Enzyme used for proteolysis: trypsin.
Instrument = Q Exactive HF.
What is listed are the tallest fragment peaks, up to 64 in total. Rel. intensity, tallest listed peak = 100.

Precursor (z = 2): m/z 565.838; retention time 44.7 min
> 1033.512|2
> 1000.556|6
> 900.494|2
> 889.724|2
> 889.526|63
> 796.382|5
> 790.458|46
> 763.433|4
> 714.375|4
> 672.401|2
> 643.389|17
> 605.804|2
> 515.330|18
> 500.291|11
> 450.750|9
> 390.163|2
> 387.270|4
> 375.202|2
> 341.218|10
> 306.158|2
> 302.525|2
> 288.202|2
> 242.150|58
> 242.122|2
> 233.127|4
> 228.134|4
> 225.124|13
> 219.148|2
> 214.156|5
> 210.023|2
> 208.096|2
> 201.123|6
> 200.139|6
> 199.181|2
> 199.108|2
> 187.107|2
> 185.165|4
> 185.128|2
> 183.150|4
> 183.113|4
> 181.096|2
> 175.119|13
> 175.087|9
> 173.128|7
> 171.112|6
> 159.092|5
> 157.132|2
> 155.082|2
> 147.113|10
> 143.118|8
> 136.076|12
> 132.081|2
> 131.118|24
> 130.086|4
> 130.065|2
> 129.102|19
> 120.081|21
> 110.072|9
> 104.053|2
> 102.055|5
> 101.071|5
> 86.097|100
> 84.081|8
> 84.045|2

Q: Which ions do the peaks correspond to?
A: 84.05 [imm Q-17] | 86.10 [imm L/I] | 101.07 [imm Q] | 120.08 [imm F] | 143.12 [int. AV-28] | 171.11 [int. AV] | 175.12 [y1] | 200.14 [int. QV-28] | 214.16 [a2] | 225.12 [b2-17] | 228.13 [int. QV] | 242.15 [b2] | 288.20 [y2] | 341.22 [b3] | 375.20 [int. QVF] | 387.27 [y3] | 515.33 [y5] | 643.39 [y6] | 790.46 [y7] | 889.53 [y8] | 1000.56 [y9-17]

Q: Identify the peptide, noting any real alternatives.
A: IQVFQGAVIR
Conf.: 0.99
Next best: none close

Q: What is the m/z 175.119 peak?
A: The ion y1 accounts for m/z 175.119: the last residue (R), charge 1+.

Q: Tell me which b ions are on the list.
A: b2 and b3.